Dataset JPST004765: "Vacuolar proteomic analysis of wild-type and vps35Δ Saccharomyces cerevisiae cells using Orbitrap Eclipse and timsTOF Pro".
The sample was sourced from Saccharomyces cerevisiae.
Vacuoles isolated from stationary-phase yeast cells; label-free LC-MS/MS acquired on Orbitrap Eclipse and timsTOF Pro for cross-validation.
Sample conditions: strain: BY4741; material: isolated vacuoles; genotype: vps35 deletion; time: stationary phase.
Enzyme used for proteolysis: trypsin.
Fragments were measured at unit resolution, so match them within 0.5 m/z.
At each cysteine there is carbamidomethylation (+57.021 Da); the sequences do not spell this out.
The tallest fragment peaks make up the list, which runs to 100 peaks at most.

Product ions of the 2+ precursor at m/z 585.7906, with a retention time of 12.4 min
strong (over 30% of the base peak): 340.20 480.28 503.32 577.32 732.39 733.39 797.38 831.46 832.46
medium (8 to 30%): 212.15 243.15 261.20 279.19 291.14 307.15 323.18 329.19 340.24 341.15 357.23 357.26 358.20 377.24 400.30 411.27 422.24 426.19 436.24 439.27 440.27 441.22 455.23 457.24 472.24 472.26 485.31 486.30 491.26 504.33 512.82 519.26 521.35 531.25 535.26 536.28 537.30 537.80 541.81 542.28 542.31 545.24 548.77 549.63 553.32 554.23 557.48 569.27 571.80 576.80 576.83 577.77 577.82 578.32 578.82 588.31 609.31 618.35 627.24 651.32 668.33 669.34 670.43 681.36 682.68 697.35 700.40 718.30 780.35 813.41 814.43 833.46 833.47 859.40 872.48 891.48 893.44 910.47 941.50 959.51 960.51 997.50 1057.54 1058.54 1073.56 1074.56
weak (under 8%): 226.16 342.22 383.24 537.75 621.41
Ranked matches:
* PNQVNDELNK (99%)
Elemental formula: C48H79N15O19
Theoretical neutral mass: 1169.5677 Da
Intensity explained: 49%
Backbone bonds with an ion: 8 of 9
Protein match: V-type proton ATPase subunit E (VMA4, P22203)
Protein's organism: Saccharomyces cerevisiae
Order not shown by the fragments: N9-K10
Labelled peaks: 212.15: b2, 243.15: y2-H2O, 261.20: y2, 323.18: b3-NH3, 340.20: b3, 357.26: y3-NH3, 411.27: a4, 422.24: b4-NH3, 439.27: b4, 440.27: b4 iso1, 480.28: y8(2+), 485.31: y4-H2O, 486.30: y4-NH3, 503.32: y4, 504.33: y4 iso1, 535.26: b5-H2O, 536.28: b5-NH3, 537.75: y9(2+), 553.32: b5, 576.83: prec-H2O(2+), 618.35: y5, 651.32: b6-NH3, 668.33: b6, 669.34: b6 iso1, 732.39: y6, 733.39: y6 iso1, 780.35: b7-NH3, 797.38: b7, 813.41: y7-H2O, 831.46: y7, 893.44: b8-NH3, 910.47: b8, 941.50: y8-H2O, 959.51: y8, 1073.56: y9